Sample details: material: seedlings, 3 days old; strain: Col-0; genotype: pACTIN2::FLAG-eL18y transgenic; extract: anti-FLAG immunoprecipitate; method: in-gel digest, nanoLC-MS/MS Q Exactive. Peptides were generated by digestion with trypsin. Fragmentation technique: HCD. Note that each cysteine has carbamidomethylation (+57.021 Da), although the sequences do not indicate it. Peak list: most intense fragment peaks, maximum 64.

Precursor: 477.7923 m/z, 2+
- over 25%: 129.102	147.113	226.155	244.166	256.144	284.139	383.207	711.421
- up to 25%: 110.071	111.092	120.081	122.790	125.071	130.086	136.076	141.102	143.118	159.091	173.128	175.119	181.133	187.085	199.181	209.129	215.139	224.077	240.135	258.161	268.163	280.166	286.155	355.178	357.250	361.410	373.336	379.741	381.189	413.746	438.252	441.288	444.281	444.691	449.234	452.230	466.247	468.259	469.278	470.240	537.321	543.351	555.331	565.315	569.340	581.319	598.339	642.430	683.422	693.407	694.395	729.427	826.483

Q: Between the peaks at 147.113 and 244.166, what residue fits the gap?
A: The step is 97.053; proline (P) has residue mass 97.053 and matches it.

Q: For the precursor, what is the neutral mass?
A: M = (m/z − 1.00728) × 2 = 953.570 Da.

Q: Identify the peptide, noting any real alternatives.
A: KPWVSLPK (99%)

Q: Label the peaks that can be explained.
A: y(1)-H2O 129.102 | y(1)-NH3 130.086 | y(1) 147.113 | immonium W 159.091 | b(2)-NH3 209.129 | b(2) 226.155 | y(2) 244.166 | PW-CO internal 256.144 | WV-CO internal 258.161 | PW internal 284.139 | WV internal 286.155 | y(3) 357.250 | PWV internal 383.207 | y(7) 2+ 413.746 | y(4) 444.281 | prec-NH3 2+ 469.278 | PWVS internal 470.240 | y(5) 543.351 | b(5) 598.339 | a(6) 683.422 | b(6)-H2O 693.407 | b(6)-NH3 694.395 | b(6) 711.421 | y(6) 729.427 | y(7) 826.483

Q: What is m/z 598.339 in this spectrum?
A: m/z 598.339: b(5), the first 5 residues (KPWVS), charge 1+.

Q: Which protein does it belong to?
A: Small ribosomal subunit protein eS4z (RPS4A, Q93VH9), residues 233 to 240 (other genes whose proteins hold it: 8).

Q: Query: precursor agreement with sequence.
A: The calculated m/z equals 477.7922; accordingly, the error equals +0.2 ppm.

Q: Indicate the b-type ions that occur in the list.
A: b2, b5 and b6.